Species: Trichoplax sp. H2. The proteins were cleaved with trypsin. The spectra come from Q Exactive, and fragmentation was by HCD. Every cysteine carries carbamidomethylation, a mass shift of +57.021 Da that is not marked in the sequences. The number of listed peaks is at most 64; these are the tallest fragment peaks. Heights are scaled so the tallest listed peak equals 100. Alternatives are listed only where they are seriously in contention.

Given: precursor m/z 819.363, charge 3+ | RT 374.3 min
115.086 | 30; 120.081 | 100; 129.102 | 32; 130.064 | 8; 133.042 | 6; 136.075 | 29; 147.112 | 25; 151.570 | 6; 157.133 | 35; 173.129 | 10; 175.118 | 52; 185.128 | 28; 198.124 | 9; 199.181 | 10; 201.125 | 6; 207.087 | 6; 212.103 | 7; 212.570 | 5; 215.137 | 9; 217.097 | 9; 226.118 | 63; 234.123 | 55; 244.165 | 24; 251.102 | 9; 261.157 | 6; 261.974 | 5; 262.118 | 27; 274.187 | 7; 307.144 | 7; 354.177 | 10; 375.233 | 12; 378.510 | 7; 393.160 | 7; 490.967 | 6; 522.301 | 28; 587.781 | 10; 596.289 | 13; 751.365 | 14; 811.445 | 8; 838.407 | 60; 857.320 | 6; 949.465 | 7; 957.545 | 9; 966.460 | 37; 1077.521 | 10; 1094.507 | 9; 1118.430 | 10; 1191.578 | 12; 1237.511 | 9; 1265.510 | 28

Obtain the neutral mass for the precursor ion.
2455.067 Da [(m/z − 1.00728) × 3].

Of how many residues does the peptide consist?
20 residues long.

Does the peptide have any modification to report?
No modification to report.

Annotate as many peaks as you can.
120.081 [imm F] | 175.118 [y(1)] | 198.124 [int. PQ-CO] | 226.118 [int. PQ] | 234.123 [a(2)] | 262.118 [b(2)] | 274.187 [y(2)] | 354.177 [int. PQQ] | 375.233 [y(3)] | 393.160 [b(3)] | 522.301 [y(4)] | 587.781 [y(10)-NH3++] | 596.289 [y(10)++] | 751.365 [y(6)] | 838.407 [y(7)] | 966.460 [y(8)] | 1094.507 [y(9)] | 1118.430 [b(9)] | 1191.578 [y(10)] | 1237.511 [a(10)] | 1265.510 [b(10)]

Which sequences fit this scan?
NFMMQHVDDFPQQSNDFTVR
Confidence in the match: secure
Close rivals: none

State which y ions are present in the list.
y1, y2, y3, y4, y6, y7, y8, y9 and y10.

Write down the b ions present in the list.
b2, b3, b9 and b10.